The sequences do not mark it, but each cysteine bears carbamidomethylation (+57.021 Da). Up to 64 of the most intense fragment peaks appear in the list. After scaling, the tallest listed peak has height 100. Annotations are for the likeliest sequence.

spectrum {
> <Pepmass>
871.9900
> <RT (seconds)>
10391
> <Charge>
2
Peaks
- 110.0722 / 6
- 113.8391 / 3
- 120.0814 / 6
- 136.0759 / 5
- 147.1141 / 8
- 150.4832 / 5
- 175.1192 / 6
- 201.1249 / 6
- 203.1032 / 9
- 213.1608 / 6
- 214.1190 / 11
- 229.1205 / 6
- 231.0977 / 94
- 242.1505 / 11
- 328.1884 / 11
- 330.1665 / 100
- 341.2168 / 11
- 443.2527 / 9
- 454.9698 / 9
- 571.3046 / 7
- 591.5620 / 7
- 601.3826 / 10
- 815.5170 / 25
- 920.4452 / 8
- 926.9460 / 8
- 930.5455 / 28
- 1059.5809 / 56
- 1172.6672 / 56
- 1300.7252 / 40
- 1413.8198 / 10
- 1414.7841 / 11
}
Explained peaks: y1 +K = 147.11; y5 = 601.38; y7 +TL = 815.52; y8 +D = 930.55; y9 +E = 1059.58; y10 +L = 1172.67; y11 +Q = 1300.73; y12 +I = 1413.82; b2 +TE = 231.10; b3 +V = 330.17; b4 +I = 443.25; b5 +Q = 571.30; a2 = 203.10; EV-CO internal = 201.12; VI internal = 213.16; EV internal = 229.12; IQ internal = 242.15
Peptide call: TEVIQLEDTLAQVRK [high]
Modified residues: none
Explained intensity: 82%
Order not fixed by the main ion series: T1-E2, T9-L10, A11-R14

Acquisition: The biological source of the sample is Homo sapiens. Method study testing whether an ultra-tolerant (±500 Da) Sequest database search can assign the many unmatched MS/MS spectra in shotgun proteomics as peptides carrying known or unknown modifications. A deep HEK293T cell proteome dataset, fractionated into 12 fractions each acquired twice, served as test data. Sample details: strain: HEK293T; material: cells; method: Q Exactive, data-dependent MS/MS. Cleavage enzyme: trypsin. Note that fragmentation was by HCD.